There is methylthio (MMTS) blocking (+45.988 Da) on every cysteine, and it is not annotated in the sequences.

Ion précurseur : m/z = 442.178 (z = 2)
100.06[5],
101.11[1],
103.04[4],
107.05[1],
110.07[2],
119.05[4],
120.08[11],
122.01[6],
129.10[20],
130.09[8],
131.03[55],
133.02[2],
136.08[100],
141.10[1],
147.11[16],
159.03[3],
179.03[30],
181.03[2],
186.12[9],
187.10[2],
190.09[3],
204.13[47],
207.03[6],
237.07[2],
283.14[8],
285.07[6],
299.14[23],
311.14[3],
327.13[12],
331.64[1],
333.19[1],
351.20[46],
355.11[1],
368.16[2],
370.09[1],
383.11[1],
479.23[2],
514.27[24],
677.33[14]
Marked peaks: [(147.11, "y(1) +K"), (204.13, "y(2) +G"), (351.20, "y(3) +F"), (514.27, "y(4) +Y"), (677.33, "y(5) +Y"), (207.03, "b(2) +GC"), (370.09, "b(3) +Y"), (129.10, "y(1)-H2O"), (130.09, "y(1)-NH3"), (186.12, "y(2)-H2O"), (187.10, "y(2)-NH3"), (333.19, "y(3)-H2O"), (179.03, "a(2)"), (283.14, "int(YF-CO)"), (299.14, "int(YY-CO)"), (311.14, "int(YF)"), (327.13, "int(YY)"), (368.16, "int(YFG)"), (101.11, "Imm-K"), (120.08, "Imm-F"), (136.08, "Imm-Y")]
Leading candidate: GCYYFGK (prob. 99%)
Calculated monoisotopic mass: 882.3404 Da | Stretches of unproven order: G1-C2

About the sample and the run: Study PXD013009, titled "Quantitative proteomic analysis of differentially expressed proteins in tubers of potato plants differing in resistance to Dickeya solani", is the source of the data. The specimen is from Solanum tuberosum. The peptides come from proteins digested with trypsin. Measurements were performed with Q Exactive as the instrument.